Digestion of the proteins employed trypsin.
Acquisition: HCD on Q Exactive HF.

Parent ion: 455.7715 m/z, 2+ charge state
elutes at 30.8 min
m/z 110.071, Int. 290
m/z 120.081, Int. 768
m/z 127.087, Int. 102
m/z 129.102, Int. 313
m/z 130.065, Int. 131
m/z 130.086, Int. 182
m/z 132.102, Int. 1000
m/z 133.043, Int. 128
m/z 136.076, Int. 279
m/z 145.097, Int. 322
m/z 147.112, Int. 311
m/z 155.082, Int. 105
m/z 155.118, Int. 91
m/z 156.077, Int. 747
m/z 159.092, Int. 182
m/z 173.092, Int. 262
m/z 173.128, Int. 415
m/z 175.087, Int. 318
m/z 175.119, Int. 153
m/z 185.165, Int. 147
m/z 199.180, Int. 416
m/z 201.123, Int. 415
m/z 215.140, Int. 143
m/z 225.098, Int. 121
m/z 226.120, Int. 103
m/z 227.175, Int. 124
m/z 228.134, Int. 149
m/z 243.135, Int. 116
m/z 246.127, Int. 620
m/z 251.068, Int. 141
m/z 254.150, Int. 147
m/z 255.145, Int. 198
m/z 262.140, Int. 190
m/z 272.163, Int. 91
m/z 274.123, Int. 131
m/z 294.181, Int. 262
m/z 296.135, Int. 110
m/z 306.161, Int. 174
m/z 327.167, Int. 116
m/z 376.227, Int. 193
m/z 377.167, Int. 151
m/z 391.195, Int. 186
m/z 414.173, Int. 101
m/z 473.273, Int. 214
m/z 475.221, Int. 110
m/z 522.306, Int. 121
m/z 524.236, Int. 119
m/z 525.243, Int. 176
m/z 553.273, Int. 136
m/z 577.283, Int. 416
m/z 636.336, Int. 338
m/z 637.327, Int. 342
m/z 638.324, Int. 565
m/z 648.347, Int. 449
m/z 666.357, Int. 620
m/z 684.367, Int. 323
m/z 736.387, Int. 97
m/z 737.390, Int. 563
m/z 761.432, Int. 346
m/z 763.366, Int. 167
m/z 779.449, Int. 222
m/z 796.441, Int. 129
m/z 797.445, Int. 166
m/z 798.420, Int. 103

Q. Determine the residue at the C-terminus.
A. Leucine or isoleucine (L/I).

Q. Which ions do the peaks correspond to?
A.
y1+ 132.102
y7+ 684.367
y8+ 797.445
b2+ 227.175
b5+ 522.306
b7+ 666.357
b7-H2O+ 648.347
b8-H2O+ 761.432
a2+ 199.180
internal-SHA 296.135
immonium H 110.071

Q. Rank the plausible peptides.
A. LISHAGSLL
Confidence: 99%